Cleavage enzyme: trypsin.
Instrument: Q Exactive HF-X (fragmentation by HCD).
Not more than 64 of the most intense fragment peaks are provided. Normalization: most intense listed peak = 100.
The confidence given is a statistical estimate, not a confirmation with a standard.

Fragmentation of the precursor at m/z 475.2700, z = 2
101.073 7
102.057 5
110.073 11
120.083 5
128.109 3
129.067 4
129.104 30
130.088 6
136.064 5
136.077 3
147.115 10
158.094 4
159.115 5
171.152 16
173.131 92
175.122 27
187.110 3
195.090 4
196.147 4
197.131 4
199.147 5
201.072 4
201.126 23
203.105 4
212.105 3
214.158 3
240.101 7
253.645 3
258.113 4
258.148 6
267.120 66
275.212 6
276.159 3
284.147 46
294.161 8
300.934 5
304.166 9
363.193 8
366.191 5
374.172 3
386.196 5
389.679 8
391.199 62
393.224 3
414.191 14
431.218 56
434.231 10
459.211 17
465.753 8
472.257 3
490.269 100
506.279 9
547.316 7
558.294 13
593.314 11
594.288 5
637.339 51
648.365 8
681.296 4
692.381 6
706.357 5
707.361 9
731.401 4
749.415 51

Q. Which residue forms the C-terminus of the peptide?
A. K, that is, lysine.

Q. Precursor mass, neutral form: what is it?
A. Computed: 948.525 Da. Method: (m/z − 1.00728) × 2.

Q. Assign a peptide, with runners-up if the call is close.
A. TVTTIASEK (prob. 99%)

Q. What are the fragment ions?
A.
E immonium: 102.057
y1-H2O: 129.104
y1-NH3: 130.088
y1: 147.115
a2: 173.131
b2: 201.126
y2-H2O: 258.148
y2: 276.159
y3: 363.193
y4: 434.231
y5: 547.316
y6: 648.365
y7-H2O: 731.401
y7: 749.415